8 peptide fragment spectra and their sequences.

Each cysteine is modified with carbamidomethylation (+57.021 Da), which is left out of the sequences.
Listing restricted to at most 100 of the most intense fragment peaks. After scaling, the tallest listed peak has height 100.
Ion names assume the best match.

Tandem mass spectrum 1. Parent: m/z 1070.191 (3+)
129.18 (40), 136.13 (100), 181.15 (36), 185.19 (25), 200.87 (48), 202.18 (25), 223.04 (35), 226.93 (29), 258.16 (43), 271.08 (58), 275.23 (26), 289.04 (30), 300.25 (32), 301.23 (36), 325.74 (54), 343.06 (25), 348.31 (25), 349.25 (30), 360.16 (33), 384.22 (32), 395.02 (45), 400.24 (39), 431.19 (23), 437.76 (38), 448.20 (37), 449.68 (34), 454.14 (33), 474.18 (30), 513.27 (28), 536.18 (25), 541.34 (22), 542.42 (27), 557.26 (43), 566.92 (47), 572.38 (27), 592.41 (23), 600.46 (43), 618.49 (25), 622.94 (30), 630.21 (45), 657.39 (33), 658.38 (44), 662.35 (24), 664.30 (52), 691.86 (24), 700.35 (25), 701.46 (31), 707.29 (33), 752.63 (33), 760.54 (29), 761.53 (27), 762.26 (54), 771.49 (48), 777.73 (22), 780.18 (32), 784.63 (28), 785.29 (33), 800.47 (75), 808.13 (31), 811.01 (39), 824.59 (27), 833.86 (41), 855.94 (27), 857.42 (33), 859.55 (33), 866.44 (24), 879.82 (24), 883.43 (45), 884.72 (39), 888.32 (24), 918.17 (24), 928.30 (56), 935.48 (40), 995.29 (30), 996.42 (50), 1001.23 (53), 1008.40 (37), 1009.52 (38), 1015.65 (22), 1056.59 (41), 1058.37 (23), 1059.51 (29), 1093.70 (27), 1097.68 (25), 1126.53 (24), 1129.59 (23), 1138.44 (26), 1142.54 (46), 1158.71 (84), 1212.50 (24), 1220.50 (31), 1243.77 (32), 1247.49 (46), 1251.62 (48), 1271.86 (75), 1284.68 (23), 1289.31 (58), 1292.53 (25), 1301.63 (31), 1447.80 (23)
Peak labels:
m/z 400.24: y3
m/z 600.46: y5
m/z 800.47: y7
m/z 1158.71: y11
m/z 202.18: b2
m/z 289.04: b3
m/z 866.44: b8
m/z 1008.40: b10
m/z 1284.68: b12
m/z 824.59: b15^2+
m/z 129.18: y1-18
m/z 185.19: b2-17
m/z 572.38: a6
m/z 136.13: Y immonium
Plausible peptides:
  SNSIPTHEAAFELYSGSQMGSTLSLAERPK (0.90)

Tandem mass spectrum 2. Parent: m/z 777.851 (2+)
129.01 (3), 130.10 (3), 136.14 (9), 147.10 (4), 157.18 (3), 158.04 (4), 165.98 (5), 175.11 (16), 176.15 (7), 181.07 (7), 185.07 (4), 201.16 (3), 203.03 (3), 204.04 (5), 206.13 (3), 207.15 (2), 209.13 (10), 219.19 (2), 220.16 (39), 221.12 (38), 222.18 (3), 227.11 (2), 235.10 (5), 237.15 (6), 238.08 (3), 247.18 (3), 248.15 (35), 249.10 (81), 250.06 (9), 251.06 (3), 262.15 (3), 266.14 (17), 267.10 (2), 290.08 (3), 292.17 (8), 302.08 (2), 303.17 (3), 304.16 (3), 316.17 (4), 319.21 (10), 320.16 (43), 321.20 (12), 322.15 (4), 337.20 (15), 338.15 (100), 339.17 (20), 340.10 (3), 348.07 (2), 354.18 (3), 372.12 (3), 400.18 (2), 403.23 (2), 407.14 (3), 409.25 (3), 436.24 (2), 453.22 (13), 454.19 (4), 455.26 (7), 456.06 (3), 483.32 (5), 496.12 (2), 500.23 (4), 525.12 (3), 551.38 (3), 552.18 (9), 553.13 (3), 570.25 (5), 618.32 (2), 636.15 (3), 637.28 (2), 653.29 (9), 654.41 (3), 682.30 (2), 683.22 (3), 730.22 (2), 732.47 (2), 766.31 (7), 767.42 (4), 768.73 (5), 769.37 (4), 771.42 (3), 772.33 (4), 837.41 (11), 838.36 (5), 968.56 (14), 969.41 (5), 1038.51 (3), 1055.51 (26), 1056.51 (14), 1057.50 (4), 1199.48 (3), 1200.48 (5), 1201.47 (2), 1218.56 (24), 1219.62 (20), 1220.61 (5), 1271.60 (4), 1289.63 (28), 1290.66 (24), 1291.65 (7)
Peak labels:
m/z 175.11: y1
m/z 338.15: y2
m/z 453.22: y3
m/z 653.29: y5
m/z 766.31: y6
m/z 837.41: y7
m/z 968.56: y8
m/z 1055.51: y9
m/z 1218.56: y10
m/z 1289.63: y11
m/z 266.14: b2
m/z 337.20: b3
m/z 500.23: b4
m/z 157.18: y1-18
m/z 436.24: y3-17
m/z 1038.51: y9-17
m/z 1271.60: y11-18
m/z 248.15: b2-18
m/z 249.10: b2-17
m/z 319.21: b3-18
m/z 570.25: b5-17
m/z 771.42: b7-18
m/z 772.33: b7-17
m/z 1199.48: b11-18
m/z 320.16: y2-18 or b3-17
m/z 136.14: Y immonium
m/z 454.19: y3 M+1
m/z 654.41: y5 M+1
m/z 767.42: y6 M+1
m/z 838.36: y7 M+1
m/z 969.41: y8 M+1
m/z 1056.51: y9 M+1
m/z 1219.62: y10 M+1
m/z 1290.66: y11 M+1
Plausible peptides:
  QHAYSMALAEDYR (0.99)

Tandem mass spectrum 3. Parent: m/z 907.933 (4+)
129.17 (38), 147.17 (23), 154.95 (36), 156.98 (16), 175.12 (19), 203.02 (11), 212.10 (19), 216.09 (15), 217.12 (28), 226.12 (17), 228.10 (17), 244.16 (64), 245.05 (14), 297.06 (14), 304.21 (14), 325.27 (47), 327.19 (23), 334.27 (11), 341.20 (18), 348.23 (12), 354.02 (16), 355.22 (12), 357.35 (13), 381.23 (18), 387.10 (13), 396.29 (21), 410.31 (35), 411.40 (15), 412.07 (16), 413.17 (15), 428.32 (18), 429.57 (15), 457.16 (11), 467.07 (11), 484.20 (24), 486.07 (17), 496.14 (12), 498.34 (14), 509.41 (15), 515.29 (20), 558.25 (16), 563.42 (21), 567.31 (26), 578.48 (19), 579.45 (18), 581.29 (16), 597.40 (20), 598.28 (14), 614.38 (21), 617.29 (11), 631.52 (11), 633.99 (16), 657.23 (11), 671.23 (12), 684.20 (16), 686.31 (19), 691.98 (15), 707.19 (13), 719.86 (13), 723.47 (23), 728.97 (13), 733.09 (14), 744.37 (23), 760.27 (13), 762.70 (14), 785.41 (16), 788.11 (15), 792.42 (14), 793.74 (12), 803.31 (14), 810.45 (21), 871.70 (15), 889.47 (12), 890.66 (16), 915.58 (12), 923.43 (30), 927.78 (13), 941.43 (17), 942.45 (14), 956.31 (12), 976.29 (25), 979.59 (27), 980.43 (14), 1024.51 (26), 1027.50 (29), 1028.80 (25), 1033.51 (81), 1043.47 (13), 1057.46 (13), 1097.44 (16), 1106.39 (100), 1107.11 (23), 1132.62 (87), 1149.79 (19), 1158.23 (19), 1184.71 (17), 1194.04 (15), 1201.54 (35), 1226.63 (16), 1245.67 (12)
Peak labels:
m/z 147.17: y1
m/z 244.16: y2
m/z 357.35: y3
m/z 686.31: y6
m/z 1027.50: y9
m/z 979.59: y18^2+
m/z 1057.46: y20^2+
m/z 1106.39: y21^2+
m/z 1149.79: y22^2+
m/z 203.02: b2
m/z 484.20: b5
m/z 597.40: b6
m/z 941.43: b10
m/z 1194.04: b25^2+
m/z 129.17: y1-18
m/z 226.12: y2-18
m/z 923.43: b10-18
m/z 175.12: a2
Plausible peptides:
  SDSHGLGSSLTDSSSPGVGASCRPSSQPIMSQNLPK (0.99)

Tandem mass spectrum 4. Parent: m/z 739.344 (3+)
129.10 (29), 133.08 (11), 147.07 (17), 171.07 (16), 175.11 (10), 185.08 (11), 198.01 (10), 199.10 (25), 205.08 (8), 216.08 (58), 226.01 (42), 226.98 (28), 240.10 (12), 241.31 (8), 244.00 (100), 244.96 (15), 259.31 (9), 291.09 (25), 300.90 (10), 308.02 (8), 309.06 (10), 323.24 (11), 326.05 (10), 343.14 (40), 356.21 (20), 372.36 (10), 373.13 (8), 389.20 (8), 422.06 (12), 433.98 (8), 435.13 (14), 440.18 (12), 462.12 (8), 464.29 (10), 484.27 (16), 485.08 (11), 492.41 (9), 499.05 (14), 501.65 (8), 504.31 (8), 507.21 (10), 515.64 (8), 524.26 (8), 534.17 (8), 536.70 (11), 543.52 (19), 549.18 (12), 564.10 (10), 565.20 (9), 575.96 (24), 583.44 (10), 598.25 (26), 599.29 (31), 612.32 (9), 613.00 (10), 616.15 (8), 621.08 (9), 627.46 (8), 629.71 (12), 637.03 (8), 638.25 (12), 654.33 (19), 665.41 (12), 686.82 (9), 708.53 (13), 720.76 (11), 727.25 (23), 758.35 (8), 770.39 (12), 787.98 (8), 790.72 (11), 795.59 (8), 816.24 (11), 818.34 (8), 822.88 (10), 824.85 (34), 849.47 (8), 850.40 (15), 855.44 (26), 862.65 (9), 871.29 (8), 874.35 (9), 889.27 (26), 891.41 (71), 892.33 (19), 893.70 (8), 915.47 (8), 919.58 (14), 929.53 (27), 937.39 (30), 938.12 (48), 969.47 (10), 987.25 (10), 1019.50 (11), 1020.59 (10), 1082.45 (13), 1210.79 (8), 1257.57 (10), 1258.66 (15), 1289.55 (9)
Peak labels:
m/z 147.07: y1
m/z 291.09: y3
m/z 665.41: y6
m/z 891.41: y8
m/z 1019.50: y9
m/z 638.25: y11^2+
m/z 824.85: y14^2+
m/z 937.39: y16^2+
m/z 987.25: y17^2+
m/z 244.00: b2
m/z 343.14: b3
m/z 440.18: b4
m/z 599.29: b10^2+
m/z 129.10: y1-18
m/z 534.17: y5-17
m/z 874.35: y8-17
m/z 226.01: b2-18
m/z 654.33: b11-18^2+
m/z 216.08: a2
m/z 892.33: y8 M+1
Plausible peptides:
  NEVPEEQDQKKPENEMSGK (0.99)

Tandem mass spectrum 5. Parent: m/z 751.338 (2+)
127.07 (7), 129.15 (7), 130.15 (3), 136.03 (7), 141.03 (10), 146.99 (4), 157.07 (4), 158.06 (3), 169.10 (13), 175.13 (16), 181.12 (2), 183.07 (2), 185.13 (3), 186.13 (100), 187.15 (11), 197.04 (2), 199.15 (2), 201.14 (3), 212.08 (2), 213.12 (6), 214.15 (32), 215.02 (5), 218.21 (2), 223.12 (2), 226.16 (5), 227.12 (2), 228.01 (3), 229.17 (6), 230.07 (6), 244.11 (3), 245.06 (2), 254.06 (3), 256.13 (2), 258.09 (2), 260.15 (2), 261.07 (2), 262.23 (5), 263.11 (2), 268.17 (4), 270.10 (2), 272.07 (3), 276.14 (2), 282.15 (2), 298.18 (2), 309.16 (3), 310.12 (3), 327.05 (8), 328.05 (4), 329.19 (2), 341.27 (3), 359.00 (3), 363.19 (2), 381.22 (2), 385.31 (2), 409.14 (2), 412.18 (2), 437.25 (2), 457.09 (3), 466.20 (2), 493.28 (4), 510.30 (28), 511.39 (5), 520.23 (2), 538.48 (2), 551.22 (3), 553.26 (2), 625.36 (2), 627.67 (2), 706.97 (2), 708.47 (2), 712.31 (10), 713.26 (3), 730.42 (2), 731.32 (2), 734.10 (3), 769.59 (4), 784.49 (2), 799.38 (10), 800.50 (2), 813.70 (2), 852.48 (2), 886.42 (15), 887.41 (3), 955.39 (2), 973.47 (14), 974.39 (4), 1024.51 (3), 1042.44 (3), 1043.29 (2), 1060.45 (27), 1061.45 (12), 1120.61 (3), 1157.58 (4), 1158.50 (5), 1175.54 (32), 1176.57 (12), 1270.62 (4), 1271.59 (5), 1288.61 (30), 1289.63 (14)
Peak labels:
m/z 175.13: y1
m/z 262.23: y2
m/z 363.19: y3
m/z 510.30: y4
m/z 625.36: y5
m/z 712.31: y6
m/z 799.38: y7
m/z 886.42: y8
m/z 973.47: y9
m/z 1060.45: y10
m/z 1175.54: y11
m/z 1288.61: y12
m/z 214.15: b2
m/z 493.28: y4-17
m/z 955.39: y9-18
m/z 1042.44: y10-18
m/z 1157.58: y11-18
m/z 1158.50: y11-17
m/z 1270.62: y12-18
m/z 1271.59: y12-17
m/z 197.04: b2-17
m/z 309.16: b3-18
m/z 186.13: a2
m/z 713.26: y6 M+1
m/z 800.50: y7 M+1
m/z 887.41: y8 M+1
m/z 1043.29: y10-18 M+1
m/z 1061.45: y10 M+1
m/z 1176.57: y11 M+1
m/z 1289.63: y12 M+1
Plausible peptides:
  NVLDSSSSSDFTSR (0.99)

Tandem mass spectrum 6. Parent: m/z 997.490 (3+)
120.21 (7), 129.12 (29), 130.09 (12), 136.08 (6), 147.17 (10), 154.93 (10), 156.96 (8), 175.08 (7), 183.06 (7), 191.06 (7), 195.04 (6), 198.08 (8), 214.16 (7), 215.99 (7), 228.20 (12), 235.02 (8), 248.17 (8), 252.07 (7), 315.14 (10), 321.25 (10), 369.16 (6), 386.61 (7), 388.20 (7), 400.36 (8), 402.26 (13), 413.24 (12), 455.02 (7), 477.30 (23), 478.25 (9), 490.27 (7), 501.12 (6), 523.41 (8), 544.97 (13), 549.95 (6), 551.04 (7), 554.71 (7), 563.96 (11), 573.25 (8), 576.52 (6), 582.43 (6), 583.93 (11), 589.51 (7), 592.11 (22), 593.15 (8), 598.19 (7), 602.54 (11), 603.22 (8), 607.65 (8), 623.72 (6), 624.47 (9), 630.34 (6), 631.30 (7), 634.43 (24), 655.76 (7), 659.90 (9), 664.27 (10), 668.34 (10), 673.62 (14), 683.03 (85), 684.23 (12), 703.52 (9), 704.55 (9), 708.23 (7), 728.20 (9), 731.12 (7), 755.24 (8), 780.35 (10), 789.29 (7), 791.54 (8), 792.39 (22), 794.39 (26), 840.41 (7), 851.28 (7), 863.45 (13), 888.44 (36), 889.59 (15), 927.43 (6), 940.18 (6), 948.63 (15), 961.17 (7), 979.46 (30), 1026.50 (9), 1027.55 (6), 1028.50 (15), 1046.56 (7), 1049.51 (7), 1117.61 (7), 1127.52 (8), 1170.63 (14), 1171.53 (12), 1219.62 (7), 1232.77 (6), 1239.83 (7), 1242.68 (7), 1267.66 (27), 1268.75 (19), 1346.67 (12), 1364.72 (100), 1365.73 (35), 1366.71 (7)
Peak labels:
m/z 147.17: y1
m/z 248.17: y2
m/z 477.30: y5
m/z 792.39: y8
m/z 863.45: y9
m/z 1026.50: y10
m/z 1170.63: y12
m/z 1267.66: y13
m/z 634.43: y13^2+
m/z 1364.72: y14
m/z 683.03: y14^2+
m/z 315.14: b3
m/z 402.26: b4
m/z 979.46: b11
m/z 490.27: b11^2+
m/z 563.96: b12^2+
m/z 129.12: y1-18
m/z 1346.67: y14-18
m/z 198.08: b2-18
m/z 120.21: F immonium
m/z 136.08: Y immonium
m/z 478.25: y5 M+1
m/z 1027.55: y10 M+1
m/z 1171.53: y12 M+1
m/z 1268.75: y13 M+1
m/z 1365.73: y14 M+1
Plausible peptides:
  SKVSSSSGSTAFSSAAALPPGSYASLDGTATK (0.99)

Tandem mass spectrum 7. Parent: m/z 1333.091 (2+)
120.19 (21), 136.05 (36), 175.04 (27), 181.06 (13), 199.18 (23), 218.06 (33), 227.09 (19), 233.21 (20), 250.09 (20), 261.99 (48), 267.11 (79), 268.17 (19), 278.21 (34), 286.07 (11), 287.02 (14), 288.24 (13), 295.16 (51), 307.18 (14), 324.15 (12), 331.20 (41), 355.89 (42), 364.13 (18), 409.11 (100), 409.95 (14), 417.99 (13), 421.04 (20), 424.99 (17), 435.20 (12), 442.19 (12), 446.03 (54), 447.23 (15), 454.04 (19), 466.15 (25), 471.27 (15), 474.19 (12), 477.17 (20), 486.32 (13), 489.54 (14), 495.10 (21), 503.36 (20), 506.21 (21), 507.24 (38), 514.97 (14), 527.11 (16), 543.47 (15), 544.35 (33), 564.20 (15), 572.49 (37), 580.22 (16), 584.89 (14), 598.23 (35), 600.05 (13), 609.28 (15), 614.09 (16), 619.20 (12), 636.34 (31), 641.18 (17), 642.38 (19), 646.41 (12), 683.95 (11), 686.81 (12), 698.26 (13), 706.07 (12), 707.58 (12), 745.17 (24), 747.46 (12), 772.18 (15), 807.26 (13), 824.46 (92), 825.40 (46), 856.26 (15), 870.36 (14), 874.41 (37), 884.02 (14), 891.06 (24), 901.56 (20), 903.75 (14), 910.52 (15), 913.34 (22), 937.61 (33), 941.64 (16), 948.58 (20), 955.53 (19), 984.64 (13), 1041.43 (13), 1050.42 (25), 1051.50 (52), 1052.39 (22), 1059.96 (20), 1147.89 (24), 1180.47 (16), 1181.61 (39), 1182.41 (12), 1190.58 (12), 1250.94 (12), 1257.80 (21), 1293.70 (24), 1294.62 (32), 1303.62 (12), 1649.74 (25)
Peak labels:
m/z 175.04: y1
m/z 507.24: y4
m/z 636.34: y5
m/z 824.46: y7
m/z 937.61: y8
m/z 1051.50: y9
m/z 1180.47: y10
m/z 1293.70: y11
m/z 295.16: b2
m/z 409.11: b3
m/z 572.49: b4
m/z 772.18: b6-17
m/z 267.11: a2
m/z 544.35: a4
m/z 874.41: a7
m/z 136.05: Y immonium
m/z 409.95: b3 M+1
m/z 825.40: y7 M+1
m/z 1052.39: y9 M+1
Plausible peptides:
  FFNYCGLDPEELENLGMENFAR (0.99)

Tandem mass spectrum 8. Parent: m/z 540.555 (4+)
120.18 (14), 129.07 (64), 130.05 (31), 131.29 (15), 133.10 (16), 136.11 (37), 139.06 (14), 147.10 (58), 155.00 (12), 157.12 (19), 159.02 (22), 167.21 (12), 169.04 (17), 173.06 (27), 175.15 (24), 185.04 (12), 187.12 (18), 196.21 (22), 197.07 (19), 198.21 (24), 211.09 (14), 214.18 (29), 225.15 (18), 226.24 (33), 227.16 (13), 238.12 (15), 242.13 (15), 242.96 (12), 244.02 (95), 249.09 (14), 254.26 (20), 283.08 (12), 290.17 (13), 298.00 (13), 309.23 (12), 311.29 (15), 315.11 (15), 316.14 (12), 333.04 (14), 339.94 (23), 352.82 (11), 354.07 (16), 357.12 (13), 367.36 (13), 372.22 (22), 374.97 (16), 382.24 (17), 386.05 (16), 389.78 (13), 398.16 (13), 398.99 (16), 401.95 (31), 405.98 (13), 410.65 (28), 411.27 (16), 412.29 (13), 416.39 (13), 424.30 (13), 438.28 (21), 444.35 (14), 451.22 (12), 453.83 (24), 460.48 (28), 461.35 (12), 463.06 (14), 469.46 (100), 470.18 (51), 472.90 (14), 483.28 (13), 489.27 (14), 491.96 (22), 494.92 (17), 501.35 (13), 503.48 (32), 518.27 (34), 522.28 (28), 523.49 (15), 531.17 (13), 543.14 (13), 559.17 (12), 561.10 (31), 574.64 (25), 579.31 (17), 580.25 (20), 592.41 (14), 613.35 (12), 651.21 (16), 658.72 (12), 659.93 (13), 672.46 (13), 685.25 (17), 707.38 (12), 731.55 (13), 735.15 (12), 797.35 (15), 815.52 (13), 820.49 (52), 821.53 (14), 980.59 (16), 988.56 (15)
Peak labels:
m/z 147.10: y1
m/z 244.02: y2
m/z 315.11: y3
m/z 372.22: y4
m/z 469.46: y5
m/z 797.35: y8
m/z 382.24: b3
m/z 592.41: b5
m/z 820.49: b7
m/z 988.56: b9
m/z 494.92: b9^2+
m/z 579.31: y6-18
m/z 580.25: y6-17
m/z 129.07: a1 or y1-18
m/z 226.24: a2 or y2-18
m/z 821.53: b7 M+1
Plausible peptides:
  RPKPLIDPACITSIQPGAPK (0.99)

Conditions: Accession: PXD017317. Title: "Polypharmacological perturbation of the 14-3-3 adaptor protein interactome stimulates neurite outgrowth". The sample derives from Rattus norvegicus. The enzyme used for digestion was trypsin. MS used: Orbitrap Fusion. Fragments were measured at unit resolution, so match them within 0.5 m/z.